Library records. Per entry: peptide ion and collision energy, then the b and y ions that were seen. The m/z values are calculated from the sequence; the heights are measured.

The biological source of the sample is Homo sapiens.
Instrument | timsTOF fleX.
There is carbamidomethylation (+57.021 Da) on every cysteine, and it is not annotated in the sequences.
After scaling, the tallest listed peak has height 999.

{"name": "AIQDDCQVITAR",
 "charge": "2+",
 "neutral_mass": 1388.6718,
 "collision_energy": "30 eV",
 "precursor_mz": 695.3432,
 "peakList": [[347.204, 588, "y3+"], [460.288, 788, "y4+"], [559.356, 999, "y5+"], [687.415, 444, "y6+"], [831.330, 344, "b7+"], [847.445, 866, "y7+"], [930.399, 677, "b8+"], [962.472, 355, "y8+"], [1043.483, 377, "b9+"], [1077.499, 733, "y9+"], [1205.558, 511, "y10+"]]}

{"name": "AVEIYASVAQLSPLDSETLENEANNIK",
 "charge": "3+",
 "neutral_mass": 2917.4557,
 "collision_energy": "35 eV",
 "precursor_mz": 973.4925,
 "peakList": [[300.155, 607, "b3+"], [576.303, 152, "b5+"], [738.844, 797, "y13++"], [802.405, 784, "y7+"], [833.440, 139, "b8+"], [843.913, 619, "y15++"], [887.429, 506, "y16++"], [904.477, 430, "b9+"], [931.448, 948, "y8+"], [943.971, 999, "y17++"], [1008.000, 619, "y18++"], [1032.536, 670, "b10+"], [1093.053, 379, "y20++"], [1145.620, 746, "b11+"]]}

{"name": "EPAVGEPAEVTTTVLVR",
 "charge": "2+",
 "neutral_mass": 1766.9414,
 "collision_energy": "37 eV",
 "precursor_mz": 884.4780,
 "peakList": [[454.230, 740, "b5+"], [583.272, 792, "b6+"], [587.388, 482, "y5+"], [688.435, 362, "y6+"], [789.483, 810, "y7+"], [880.405, 999, "b9+"], [888.551, 913, "y8+"], [1185.684, 861, "y11+"], [1282.616, 792, "b13+"], [1371.748, 224, "y13+"]]}

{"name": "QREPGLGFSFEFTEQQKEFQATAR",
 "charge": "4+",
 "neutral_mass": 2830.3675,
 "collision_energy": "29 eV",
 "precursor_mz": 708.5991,
 "peakList": [[341.188, 408, "b6++"], [418.241, 156, "y4+"], [568.284, 136, "b5+"], [624.804, 408, "b11++"], [668.336, 999, "y11++"], [681.368, 510, "b6+"], [693.368, 156, "y6+"], [718.860, 292, "y12++"], [738.389, 333, "b7+"], [792.394, 564, "y13++"], [822.410, 442, "y7+"], [856.916, 625, "y14++"], [885.458, 251, "b8+"], [930.450, 462, "y15++"], [972.490, 285, "b9+"], [973.966, 340, "y16++"], [1047.500, 265, "y17++"], [1076.011, 503, "y18++"], [1078.564, 353, "y9+"]]}

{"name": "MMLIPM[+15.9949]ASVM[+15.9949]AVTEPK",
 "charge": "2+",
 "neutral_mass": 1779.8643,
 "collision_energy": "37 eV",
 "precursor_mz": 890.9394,
 "peakList": [[489.256, 253, "b4+"], [804.382, 689, "b7+"], [890.465, 999, "y8+"], [891.414, 218, "b8+"], [1195.570, 344, "y11+"], [1292.622, 494, "y12+"], [1405.707, 700, "y13+"]]}

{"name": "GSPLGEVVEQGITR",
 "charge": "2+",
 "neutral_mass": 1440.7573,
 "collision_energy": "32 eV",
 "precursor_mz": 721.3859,
 "peakList": [[355.198, 322, "b4+"], [412.219, 535, "b5+"], [446.272, 329, "y4+"], [541.262, 187, "b6+"], [574.331, 316, "y5+"], [640.330, 490, "b7+"], [703.373, 999, "y6+"], [739.398, 309, "b8+"], [802.442, 361, "y7+"], [868.441, 335, "b9+"], [901.510, 290, "y8+"], [1030.553, 245, "y9+"], [1053.521, 354, "b11+"], [1087.574, 277, "y10+"], [1166.605, 135, "b12+"], [1200.658, 271, "y11+"]]}

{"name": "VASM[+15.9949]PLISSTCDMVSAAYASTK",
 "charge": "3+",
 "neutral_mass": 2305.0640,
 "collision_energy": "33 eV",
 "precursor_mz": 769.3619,
 "peakList": [[406.230, 292, "y4+"], [569.293, 187, "y5+"], [615.317, 309, "b6+"], [640.330, 528, "y6+"], [652.286, 536, "y12++"], [711.367, 625, "y7+"], [728.401, 552, "b7+"], [798.399, 999, "y8+"], [1028.508, 439, "y10+"], [1068.487, 73, "y20++"], [1278.570, 235, "b12+"], [1303.566, 154, "y12+"]]}

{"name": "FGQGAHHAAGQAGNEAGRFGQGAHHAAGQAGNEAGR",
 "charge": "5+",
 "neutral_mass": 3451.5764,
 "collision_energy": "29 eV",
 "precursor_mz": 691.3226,
 "peakList": [[303.178, 285, "y3+"], [401.694, 749, "y8++"], [531.747, 939, "b11++"], [546.263, 738, "y5+"], [569.771, 975, "y12++"], [595.776, 773, "b13++"], [603.284, 416, "y6+"], [652.798, 654, "b14++"], [674.322, 119, "y7+"], [717.319, 833, "b15++"], [735.332, 285, "b7+"], [794.870, 999, "y17++"], [806.369, 440, "b8+"], [859.399, 511, "b18++"], [859.402, 119, "y9+"], [877.406, 119, "b9+"], [930.439, 119, "y10+"], [1001.476, 642, "y11+"], [1089.502, 321, "b23++"]]}

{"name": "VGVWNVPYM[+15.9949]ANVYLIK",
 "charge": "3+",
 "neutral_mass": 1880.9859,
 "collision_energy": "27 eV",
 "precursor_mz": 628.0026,
 "peakList": [[442.245, 185, "b4+"], [536.344, 357, "y4+"], [556.288, 685, "b5+"], [614.326, 771, "y10++"], [635.413, 549, "y5+"], [655.356, 514, "b6+"], [663.860, 564, "y11++"], [720.881, 500, "y12++"], [749.456, 385, "y6+"], [752.409, 999, "b7+"], [813.921, 357, "y13++"], [820.493, 571, "y7+"], [915.472, 257, "b8+"], [967.528, 335, "y8+"], [1062.508, 107, "b9+"], [1130.591, 278, "y9+"], [1227.644, 64, "y10+"]]}